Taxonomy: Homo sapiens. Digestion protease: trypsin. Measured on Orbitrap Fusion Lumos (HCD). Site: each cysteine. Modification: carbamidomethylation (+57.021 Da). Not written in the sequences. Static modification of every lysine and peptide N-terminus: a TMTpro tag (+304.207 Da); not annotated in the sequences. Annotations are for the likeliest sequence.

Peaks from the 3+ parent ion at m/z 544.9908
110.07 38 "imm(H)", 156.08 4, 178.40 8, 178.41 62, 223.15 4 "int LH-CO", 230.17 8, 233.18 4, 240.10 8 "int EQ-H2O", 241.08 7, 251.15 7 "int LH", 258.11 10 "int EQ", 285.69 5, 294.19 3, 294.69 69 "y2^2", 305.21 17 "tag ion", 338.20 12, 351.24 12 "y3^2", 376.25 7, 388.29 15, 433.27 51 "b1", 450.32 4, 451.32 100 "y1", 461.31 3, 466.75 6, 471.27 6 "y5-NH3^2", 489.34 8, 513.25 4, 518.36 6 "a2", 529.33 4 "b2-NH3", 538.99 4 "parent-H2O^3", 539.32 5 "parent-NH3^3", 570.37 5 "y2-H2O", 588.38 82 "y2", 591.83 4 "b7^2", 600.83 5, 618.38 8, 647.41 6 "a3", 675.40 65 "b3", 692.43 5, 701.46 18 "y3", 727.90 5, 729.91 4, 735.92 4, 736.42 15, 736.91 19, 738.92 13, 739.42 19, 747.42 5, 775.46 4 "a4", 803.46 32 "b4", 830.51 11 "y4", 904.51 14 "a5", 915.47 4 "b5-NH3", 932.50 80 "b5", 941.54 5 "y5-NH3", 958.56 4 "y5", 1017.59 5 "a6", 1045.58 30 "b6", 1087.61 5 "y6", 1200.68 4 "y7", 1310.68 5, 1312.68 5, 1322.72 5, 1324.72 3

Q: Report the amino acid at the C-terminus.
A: That is lysine (K).

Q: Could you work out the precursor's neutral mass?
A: In daltons, 1631.951, from (m/z − 1.00728) × 3.

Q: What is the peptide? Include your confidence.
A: {"QLEQELHK": "99%"}

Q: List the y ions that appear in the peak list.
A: y1, y2, y3, y4, y5, y6 and y7.

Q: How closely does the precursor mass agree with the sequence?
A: With a calculated m/z of 544.9903, the error comes to +0.8 ppm.

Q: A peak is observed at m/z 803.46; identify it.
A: What appears at m/z 803.46 is b4, namely the first 4 residues (QLEQ), charge 1+.